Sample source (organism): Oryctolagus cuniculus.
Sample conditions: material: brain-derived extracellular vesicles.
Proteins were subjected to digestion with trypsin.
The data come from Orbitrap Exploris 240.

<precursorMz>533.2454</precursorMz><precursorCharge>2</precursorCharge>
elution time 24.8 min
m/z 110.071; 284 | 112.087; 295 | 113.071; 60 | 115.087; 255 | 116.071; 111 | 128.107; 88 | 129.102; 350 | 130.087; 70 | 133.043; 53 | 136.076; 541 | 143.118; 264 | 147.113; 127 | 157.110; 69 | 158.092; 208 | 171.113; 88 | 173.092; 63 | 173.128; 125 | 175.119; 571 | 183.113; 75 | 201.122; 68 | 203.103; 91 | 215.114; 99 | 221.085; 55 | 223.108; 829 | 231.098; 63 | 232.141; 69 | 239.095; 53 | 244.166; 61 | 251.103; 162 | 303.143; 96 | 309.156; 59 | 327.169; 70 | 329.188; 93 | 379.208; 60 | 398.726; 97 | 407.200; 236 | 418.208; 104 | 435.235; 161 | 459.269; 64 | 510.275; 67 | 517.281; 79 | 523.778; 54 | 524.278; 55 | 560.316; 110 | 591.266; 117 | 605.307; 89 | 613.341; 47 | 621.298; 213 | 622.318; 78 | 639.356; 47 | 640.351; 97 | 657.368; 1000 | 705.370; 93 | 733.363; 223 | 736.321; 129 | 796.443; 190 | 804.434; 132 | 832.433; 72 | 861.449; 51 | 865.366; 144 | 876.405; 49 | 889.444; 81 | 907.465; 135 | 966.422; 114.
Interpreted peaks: 175.119 is y1 +R, 435.235 is y3 +PY, 621.298 is y5 +GE, 736.321 is y6 +D, 865.366 is y7 +E, 966.422 is y8 +T, 201.122 is b2 +VT, 157.110 is y1-H2O, 158.092 is y1-NH3, 418.208 is y3-NH3, 183.113 is b2-H2O, 173.128 is a2, 112.087 is imm R-NH3, 136.076 is imm Y
Leading candidate: VTEDGEPYR 0.99
PTMs: none
Molecular formula: C45H68N12O18
Monoisotopic mass: 1064.4775 Da
Precursor error: -1.1 ppm
Cleavages seen: 6 of 8
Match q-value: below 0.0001
Observed mass: 1064.476 Da